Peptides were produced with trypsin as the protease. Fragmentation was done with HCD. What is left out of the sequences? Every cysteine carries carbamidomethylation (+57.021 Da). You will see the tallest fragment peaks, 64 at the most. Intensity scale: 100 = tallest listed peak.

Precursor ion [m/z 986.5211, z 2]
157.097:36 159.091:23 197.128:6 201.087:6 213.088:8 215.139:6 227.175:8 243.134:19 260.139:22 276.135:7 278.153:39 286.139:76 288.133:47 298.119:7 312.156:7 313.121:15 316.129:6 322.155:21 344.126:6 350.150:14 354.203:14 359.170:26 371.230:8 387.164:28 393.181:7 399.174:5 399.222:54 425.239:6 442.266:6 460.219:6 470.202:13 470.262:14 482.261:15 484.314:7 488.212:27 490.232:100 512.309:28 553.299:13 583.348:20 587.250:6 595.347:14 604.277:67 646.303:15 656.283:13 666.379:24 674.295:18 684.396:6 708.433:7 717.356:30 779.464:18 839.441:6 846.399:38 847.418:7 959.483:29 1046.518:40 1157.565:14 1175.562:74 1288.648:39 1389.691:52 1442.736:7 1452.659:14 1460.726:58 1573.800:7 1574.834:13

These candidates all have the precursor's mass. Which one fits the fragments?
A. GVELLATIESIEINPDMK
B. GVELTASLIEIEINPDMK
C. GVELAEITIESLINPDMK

Result: A, GVELLATIESIEINPDMK.

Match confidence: 99%
Fragment ions:
  278.15 y2+
  393.18 y3+
  490.23 y4+
  604.28 y5+
  717.36 y6+
  846.40 y7+
  959.48 y8+
  1046.52 y9+
  1175.56 y10+
  1288.65 y11+
  1389.69 y12+
  1460.73 y13+
  1573.80 y14+
  157.10 b2+
  286.14 b3+
  399.22 b4+
  512.31 b5+
  583.35 b6+
  684.40 b7+
  587.25 y5-NH3+
  1157.57 y10-H2O+
  1442.74 y13-H2O+
  666.38 b7-H2O+
  779.46 b8-H2O+
  371.23 a4+
  484.31 a5+
  197.13 TI-H2O internal
  213.09 PD internal
  215.14 TI internal
  227.18 LL internal
  243.13 EL internal
  344.13 PDM internal
  470.26 IEIN internal